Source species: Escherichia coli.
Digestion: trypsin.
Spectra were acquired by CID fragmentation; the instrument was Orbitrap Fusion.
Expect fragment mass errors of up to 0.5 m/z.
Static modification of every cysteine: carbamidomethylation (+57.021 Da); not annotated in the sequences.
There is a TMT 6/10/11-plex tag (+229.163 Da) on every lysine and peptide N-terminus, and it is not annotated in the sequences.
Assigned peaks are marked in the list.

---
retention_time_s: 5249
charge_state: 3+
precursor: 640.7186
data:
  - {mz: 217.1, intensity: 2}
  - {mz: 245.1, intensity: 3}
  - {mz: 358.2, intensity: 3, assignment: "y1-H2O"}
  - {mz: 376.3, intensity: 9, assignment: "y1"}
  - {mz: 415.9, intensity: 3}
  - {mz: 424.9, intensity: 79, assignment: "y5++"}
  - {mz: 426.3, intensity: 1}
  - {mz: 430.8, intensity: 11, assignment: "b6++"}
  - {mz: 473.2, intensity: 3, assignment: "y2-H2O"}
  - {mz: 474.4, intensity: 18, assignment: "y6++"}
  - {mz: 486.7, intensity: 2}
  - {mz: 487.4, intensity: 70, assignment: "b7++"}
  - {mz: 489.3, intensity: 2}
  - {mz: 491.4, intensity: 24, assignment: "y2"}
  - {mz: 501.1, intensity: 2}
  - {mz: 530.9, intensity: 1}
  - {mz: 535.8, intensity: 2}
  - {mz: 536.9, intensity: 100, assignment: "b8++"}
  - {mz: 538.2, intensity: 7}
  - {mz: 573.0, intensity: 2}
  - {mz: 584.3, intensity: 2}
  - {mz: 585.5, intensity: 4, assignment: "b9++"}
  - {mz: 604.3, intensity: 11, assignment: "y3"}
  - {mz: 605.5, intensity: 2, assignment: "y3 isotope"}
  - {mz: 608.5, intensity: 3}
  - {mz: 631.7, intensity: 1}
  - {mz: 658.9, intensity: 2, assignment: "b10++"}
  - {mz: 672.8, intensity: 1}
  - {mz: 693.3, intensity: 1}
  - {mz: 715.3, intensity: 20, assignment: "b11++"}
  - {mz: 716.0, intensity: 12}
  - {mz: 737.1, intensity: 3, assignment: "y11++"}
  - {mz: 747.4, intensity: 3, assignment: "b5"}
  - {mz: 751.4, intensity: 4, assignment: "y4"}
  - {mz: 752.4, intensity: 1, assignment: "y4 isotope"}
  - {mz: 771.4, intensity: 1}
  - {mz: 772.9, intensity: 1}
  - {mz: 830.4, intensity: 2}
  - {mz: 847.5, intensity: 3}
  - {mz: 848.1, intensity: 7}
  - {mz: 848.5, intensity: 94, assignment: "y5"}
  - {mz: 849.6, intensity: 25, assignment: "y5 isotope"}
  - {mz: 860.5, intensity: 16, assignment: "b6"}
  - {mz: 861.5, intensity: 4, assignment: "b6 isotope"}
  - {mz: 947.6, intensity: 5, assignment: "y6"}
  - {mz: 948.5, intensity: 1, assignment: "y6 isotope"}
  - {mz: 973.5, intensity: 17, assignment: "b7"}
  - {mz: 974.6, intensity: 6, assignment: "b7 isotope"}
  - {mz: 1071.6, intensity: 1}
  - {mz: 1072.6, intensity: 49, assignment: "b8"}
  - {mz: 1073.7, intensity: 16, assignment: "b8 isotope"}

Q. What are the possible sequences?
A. MSADLLIVPFIDK
Confidence: 99%
Next best: none

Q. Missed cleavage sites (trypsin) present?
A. No site was missed.

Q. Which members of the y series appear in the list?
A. y1, y2, y3, y4, y5, y6 and y11.